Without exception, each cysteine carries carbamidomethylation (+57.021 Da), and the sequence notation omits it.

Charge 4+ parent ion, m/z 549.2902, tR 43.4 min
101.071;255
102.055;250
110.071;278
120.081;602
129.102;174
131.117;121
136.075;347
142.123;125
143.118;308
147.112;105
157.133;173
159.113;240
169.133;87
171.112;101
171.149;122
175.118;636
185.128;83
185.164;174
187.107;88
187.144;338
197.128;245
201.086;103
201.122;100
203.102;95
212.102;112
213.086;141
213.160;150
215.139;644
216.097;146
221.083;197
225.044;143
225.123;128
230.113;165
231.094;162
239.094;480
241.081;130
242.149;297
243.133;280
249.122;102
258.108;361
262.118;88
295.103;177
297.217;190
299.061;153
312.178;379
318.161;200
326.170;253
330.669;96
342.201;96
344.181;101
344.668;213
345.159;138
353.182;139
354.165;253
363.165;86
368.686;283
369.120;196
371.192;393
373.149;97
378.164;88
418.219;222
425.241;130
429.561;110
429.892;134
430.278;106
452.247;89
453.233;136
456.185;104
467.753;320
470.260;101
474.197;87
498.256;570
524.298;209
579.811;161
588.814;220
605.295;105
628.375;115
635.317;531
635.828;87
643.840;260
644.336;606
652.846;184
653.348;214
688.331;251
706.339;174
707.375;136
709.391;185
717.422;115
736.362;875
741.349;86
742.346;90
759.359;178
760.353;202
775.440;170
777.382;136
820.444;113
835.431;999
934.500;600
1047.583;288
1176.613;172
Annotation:
y1 +R	175.118
y2 +H	312.178
y3 +W	498.256
y4 +H	635.317
y4^2	318.161
y5 +T	736.362
y5^2	368.686
y6 +V	835.431
y6^2	418.219
y7 +V	934.500
y7^2	467.753
y8 +I	1047.583
y8^2	524.298
y9^2 +E	588.814
y10^2 +Q	652.846
y11^2 +I	709.391
b2 +LT	215.139
b3 +E	344.181
b5 +FN	605.295
b6 +T	706.339
b7 +A	777.382
y9-H2O^2	579.811
y10-H2O^2	643.840
y10-NH3^2	644.336
b2-H2O	197.128
b3-H2O	326.170
b6-H2O	688.331
b7-H2O	759.359
b7-NH3	760.353
a2	187.144
int(AI-CO)	157.133
int(AI)	185.128
int(IV-CO)	185.164
int(VT)	201.122
int(IV)	213.160
int(NT)	216.097
int(EI-H2O)	225.123
int(QE-CO)	230.113
int(IQ)	242.149
int(EI)	243.133
int(QE)	258.108
int(FN)	262.118
int(EIV)	342.201
int(IQE-H2O)	353.182
int(FNT)	363.165
int(IQE)	371.192
int(TEF)	378.164
int(QEIV)	470.260
Q immonium	101.071
E immonium	102.055
H immonium	110.071
F immonium	120.081
y10^2 iso1	653.348
Candidates:
#1 LTEFNTAIQEIVVTHWHR [confident, 99%]
Calculated monoisotopic mass: 2193.1331 Da
Error: -0.6 ppm
Share of listed intensity explained: 68%
Bonds covered: 15 of 17
Protein: Endoribonuclease LACTB2 (LACTB2, Q53H82)
Residues: 63-80
Organism: Homo sapiens
Precursor neutral mass: 2193.132 Da
Residues the ladder does not order: L1-T2, F4-N5

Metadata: Sample species: Homo sapiens. Sample conditions: run type: fraction series; strain: HCCLM3; material: cells; health: hepatocellular carcinoma; method: Q Exactive, data-dependent LC-MS/MS. Note that fragmentation was by HCD.